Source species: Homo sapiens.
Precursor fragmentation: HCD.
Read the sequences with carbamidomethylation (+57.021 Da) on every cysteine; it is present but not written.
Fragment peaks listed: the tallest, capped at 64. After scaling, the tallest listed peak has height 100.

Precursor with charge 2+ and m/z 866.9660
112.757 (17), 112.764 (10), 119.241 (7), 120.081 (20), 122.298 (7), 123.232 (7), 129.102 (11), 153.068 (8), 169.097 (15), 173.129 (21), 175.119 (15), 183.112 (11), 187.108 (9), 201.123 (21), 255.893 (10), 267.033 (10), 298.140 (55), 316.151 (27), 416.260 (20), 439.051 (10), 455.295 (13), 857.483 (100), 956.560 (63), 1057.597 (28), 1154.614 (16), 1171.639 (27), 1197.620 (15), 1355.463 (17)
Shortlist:
1. VSEVFNTVAQELLQR | confident, 99%
Modified residues: none
Mass error: +1.1 ppm
Source protein: Ras-related protein Rab-17 (RAB17, Q9H0T7)
Residues: 169-183
Neutral mass: 1731.917 Da
Residues whose order the peaks leave open: V1-S2, V4-F5, A9-L12, L13-Q14
Fragment matches:
y7 857.483
y8 956.560
b3-H2O 298.140
y9 1057.597
b3 316.151
y10 1171.639
int(TV-CO) 173.129
int(TV) 201.123
y3 416.260
F immonium 120.081
y10-NH3 1154.614
b2-H2O 169.097
y1 175.119
int(TV-H2O) 183.112
b2 187.108